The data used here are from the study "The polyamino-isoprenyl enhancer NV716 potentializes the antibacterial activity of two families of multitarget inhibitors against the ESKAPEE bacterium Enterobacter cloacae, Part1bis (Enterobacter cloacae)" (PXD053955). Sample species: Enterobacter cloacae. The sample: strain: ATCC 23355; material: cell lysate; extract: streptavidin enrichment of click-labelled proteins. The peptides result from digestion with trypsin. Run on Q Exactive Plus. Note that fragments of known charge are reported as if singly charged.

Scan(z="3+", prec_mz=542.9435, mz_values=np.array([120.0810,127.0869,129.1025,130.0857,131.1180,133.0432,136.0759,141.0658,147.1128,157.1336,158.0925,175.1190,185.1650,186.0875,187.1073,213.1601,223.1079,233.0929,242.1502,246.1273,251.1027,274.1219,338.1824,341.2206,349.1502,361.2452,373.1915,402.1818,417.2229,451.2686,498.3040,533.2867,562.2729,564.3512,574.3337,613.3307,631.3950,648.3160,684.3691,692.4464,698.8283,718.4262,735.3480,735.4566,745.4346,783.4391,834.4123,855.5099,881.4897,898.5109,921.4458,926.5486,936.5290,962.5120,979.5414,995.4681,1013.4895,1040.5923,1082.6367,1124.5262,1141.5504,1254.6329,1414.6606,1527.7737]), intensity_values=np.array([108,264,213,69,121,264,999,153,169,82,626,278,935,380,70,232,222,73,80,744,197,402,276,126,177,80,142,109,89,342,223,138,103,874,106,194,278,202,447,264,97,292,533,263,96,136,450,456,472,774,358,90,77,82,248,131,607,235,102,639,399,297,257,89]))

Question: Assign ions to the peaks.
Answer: 185.1650 a2 | 1124.5262 y10-NH3 | 1013.4895 y9 | 684.3691 y6 | 1141.5504 y10 | 1254.6329 y11 | 133.0432 Imm-C(cam) | 1414.6606 y12 | 213.1601 b2 | 498.3040 y4 | 129.1025 y1-H2O | 613.3307 y5 | 147.1128 y1 | 373.1915 b3 | 783.4391 y7 | 402.1818 internal C(+57.02)LQ | 562.2729 y10-H2O++ | 698.8283 y12-H2O++ | 361.2452 y3 | 130.0857 y1-NH3

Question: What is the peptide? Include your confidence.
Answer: {"VLC(+57.02)LQDDVADHTLK": "near certain, 99%"}

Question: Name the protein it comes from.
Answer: Bifunctional protein PutA (putA, A0AB37VIL3), residues 922 to 935 (shared; other genes: 3).

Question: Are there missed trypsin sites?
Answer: Zero.